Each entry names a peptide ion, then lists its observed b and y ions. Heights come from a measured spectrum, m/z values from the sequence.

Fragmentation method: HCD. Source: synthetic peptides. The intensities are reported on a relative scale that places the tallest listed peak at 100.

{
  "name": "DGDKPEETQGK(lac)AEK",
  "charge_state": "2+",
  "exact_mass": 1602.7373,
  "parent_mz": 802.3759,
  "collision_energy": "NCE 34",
  "msms": [[147.1128,13,"y(1)"],[347.1925,13,"y(3)"],[416.1776,8,"b(4)"],[604.3301,13,"y(5)"],[658.8383,22,"y(11)++"],[833.4363,17,"y(7)"],[1091.5215,10,"y(9)"],[1188.5742,100,"y(10)"]]
}

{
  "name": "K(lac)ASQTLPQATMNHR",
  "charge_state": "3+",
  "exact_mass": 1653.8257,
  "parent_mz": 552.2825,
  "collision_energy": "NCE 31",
  "msms": [[175.1190,53,"y(1)"],[180.0999,4,"b(3)++"],[244.1292,6,"b(4)++"],[272.1605,64,"b(2)"],[279.1343,8,"y(4)++"],[312.1779,12,"y(2)"],[329.6581,4,"y(5)++"],[359.1925,27,"b(3)"],[399.7214,10,"b(7)++"],[426.2208,34,"y(3)"],[477.7323,91,"y(8)++"],[487.2511,14,"b(4)"],[534.2744,100,"y(9)++"],[557.2613,18,"y(4)"],[588.2988,42,"b(5)"],[615.3134,4,"b(11)++"],[658.3090,53,"y(5)"],[672.3348,7,"b(12)++"],[692.3435,7,"y(12)++"],[701.3828,17,"b(6)"],[727.8621,13,"y(13)++"],[729.3461,60,"y(6)"],[798.4356,6,"b(7)"],[857.4047,25,"y(7)"],[954.4574,88,"y(8)"],[1168.5891,1,"y(10)"]]
}

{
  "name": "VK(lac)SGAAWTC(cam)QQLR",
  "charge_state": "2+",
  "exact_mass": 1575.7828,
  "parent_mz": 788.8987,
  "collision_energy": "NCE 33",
  "msms": [[175.1190,77,"y(1)"],[288.2030,13,"y(2)"],[300.1918,100,"b(2)"],[544.3202,24,"y(4)"],[1190.5735,34,"y(10)"]]
}

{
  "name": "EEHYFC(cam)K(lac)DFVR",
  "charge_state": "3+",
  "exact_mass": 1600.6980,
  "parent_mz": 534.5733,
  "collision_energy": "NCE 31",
  "msms": [[175.1190,100,"y(1)"],[259.0925,1,"b(2)"],[274.1874,9,"y(2)"],[396.1514,4,"b(3)"],[421.2558,18,"y(3)"],[536.2827,30,"y(4)"],[559.2147,4,"b(4)"],[603.7842,1,"y(8)++"],[706.2831,5,"b(5)"],[736.3988,10,"y(5)"]]
}

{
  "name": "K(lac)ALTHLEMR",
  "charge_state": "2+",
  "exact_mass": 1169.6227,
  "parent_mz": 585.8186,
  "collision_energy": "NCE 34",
  "msms": [[175.1190,56,"y(1)"],[272.1605,54,"b(2)"],[306.1594,60,"y(2)"],[343.1761,22,"y(5)++"],[385.2445,41,"b(3)"],[393.7000,18,"y(6)++"],[435.2020,21,"y(3)"],[450.2420,19,"y(7)++"],[485.7606,13,"y(8)++"],[548.2861,37,"y(4)"],[623.3511,9,"b(5)"],[685.3450,67,"y(5)"],[736.4352,7,"b(6)"],[786.3927,100,"y(6)"],[865.4778,10,"b(7)"],[899.4767,94,"y(7)"],[970.5139,53,"y(8)"],[996.5182,4,"b(8)"]]
}

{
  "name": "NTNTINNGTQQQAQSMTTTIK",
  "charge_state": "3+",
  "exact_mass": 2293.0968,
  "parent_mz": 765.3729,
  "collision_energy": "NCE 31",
  "msms": [[147.1128,33,"y(1)"],[216.0979,100,"b(2)"],[260.1969,20,"y(2)"],[330.1408,8,"b(3)"],[361.2445,23,"y(3)"],[431.1885,42,"b(4)"],[462.2922,27,"y(4)"],[544.2725,6,"b(5)"],[563.3399,33,"y(5)"],[658.3155,5,"b(6)"],[682.8456,4,"y(12)++"],[694.3804,41,"y(6)"],[772.3584,17,"b(7)"],[781.4124,84,"y(7)"],[829.3799,6,"b(8)"],[909.4710,77,"y(8)"],[930.4276,1,"b(9)"],[980.5081,67,"y(9)"],[1058.4861,4,"b(10)"],[1090.5342,8,"y(20)++"],[1108.5667,23,"y(10)"],[1186.5447,9,"b(11)"],[1236.6252,5,"y(11)"],[1364.6838,1,"y(12)"],[1522.7529,2,"y(14)"]]
}

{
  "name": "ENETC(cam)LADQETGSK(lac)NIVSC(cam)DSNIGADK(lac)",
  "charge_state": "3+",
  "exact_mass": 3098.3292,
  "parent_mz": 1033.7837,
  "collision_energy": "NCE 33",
  "msms": [[110.0706,5,"y(1)++"],[244.0928,100,"b(2)"],[288.1554,8,"y(5)++"],[373.1354,34,"b(3)"],[446.2064,13,"y(8)++"],[747.2978,7,"b(6)"],[891.4054,7,"y(8)"],[1061.4204,6,"b(9)"]]
}

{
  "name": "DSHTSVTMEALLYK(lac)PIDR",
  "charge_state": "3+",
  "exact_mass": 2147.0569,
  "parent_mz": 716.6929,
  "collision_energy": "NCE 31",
  "msms": [[175.1190,61,"y(1)"],[250.6450,3,"y(4)++"],[290.1459,4,"y(2)"],[340.1252,2,"b(3)"],[350.7030,14,"y(5)++"],[364.6641,2,"b(7)++"],[403.2299,4,"y(3)"],[430.1844,3,"b(8)++"],[432.2347,13,"y(6)++"],[441.1729,3,"b(4)"],[488.7767,2,"y(7)++"],[494.7057,21,"b(9)++"],[500.2827,82,"y(4)"],[530.2242,24,"b(10)++"],[586.7662,7,"b(11)++"],[627.2733,5,"b(6)"],[700.3988,39,"y(5)"],[724.8400,3,"b(13)++"],[728.3210,24,"b(7)"],[810.9369,1,"y(13)++"],[824.8980,3,"b(14)++"],[854.4529,1,"y(14)++"],[859.3615,9,"b(8)"],[863.4622,100,"y(6)"],[873.4244,1,"b(15)++"],[976.5462,37,"y(7)"],[988.4041,18,"b(9)"],[1017.0222,3,"y(17)++"],[1059.4412,40,"b(10)"],[1089.6302,10,"y(8)"],[1160.6674,3,"y(9)"],[1172.5253,16,"b(11)"],[1285.6093,5,"b(12)"],[1448.6726,2,"b(13)"],[1648.7887,1,"b(14)"]]
}